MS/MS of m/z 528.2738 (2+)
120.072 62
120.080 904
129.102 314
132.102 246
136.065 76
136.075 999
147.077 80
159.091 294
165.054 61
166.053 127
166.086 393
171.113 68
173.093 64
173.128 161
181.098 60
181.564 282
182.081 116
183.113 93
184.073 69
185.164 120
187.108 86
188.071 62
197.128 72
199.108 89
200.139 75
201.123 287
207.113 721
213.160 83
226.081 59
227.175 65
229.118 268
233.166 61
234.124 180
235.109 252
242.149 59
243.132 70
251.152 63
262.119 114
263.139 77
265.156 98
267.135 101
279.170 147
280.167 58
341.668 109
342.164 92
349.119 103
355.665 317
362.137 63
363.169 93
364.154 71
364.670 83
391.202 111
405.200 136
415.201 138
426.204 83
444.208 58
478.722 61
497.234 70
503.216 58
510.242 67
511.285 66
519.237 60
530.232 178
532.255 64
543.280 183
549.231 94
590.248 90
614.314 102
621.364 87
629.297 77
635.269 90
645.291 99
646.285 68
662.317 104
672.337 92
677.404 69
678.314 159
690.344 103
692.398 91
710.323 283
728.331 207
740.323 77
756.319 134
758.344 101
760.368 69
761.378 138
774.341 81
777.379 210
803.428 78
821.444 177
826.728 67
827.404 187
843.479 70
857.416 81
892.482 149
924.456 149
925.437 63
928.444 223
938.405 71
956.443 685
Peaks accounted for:
120.080 → immonium F
132.102 → y1
136.075 → immonium Y
207.113 → a2
235.109 → b2
279.170 → y2
364.154 → b3
444.208 → internal-EAKD
621.364 → y5
678.314 → b6
692.398 → y6
777.379 → b7
803.428 → y7-H2O
821.444 → y7
892.482 → y8
924.456 → b8
Candidates: {"YAEAKDVFL": "near certain"}
PTMs: none | Calculated monoisotopic mass: 1054.5335 Da | Mass error: -0.4 ppm | From protein: Albumin (ALB, P02768) | Location: 343-351 | Taxon: Homo sapiens | Observed mass: 1054.533 Da

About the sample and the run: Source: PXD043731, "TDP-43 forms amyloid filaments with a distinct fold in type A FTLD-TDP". The specimen is from Homo sapiens. Proteins were subjected to digestion with chymotrypsin. The mass spectrometer used was Orbitrap Eclipse, with HCD as the fragmentation method.